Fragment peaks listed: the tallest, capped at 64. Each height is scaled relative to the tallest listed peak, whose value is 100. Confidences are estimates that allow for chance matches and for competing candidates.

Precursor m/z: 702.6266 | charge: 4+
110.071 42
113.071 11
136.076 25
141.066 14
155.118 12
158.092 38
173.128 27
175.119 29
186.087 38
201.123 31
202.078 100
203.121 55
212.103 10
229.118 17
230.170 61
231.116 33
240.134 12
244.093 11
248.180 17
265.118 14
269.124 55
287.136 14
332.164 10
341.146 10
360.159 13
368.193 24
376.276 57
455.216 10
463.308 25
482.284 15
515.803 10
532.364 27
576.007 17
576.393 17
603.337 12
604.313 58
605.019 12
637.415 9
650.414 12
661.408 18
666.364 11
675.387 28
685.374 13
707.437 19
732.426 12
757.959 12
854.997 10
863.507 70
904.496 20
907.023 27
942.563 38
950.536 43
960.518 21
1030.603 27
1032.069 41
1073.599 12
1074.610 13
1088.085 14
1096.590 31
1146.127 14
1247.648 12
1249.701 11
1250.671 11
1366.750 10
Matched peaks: 175.119 -> y1 | 482.284 -> y4 | 732.426 -> y6 | 942.563 -> y8 | 650.414 -> y9 2+ | 707.437 -> y10 2+ | 757.959 -> y11 2+ | 863.507 -> y13 2+ | 576.007 -> y13 3+ | 907.023 -> y14 2+ | 605.019 -> y14 3+ | 950.536 -> y15 2+ | 1032.069 -> y16 2+ | 1096.590 -> y17 2+ | 1146.127 -> y18 2+ | 186.087 -> b2 | 287.136 -> b3 | 854.997 -> y13-NH3 2+ | 1088.085 -> y17-NH3 2+ | 269.124 -> b3-H2O | 368.193 -> b4-H2O | 158.092 -> a2 | 173.128 -> TV-CO internal | 201.123 -> TV internal | 203.121 -> VM-CO internal | 212.103 -> PN internal | 229.118 -> VE internal | 231.116 -> VM internal | 332.164 -> TVM internal | 360.159 -> MVE internal | 110.071 -> imm H | 136.076 -> imm Y | 230.170 -> intact tag
Shortlist:
1. NATVMVEYSSPNTNK(+229.16)PLHLGHIR 0.99
Chemical formula: C120[13C]4H200N35[15N]O36S; Calculated mass: 2806.4751 Da; Mass error: +0.8 ppm; Explained intensity: 59%; Bonds covered: 15 of 22; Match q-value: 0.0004; Observed mass: 2806.477 Da

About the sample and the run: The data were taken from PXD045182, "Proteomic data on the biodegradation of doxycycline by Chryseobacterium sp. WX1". The sample under study is from Chryseobacterium sp. P567. Experimental condition: strain: WX1; material: cells; time: 24 h; medium: doxycycline degradation medium. The digesting enzyme was trypsin. These are HCD spectra acquired on Orbitrap Exploris 480.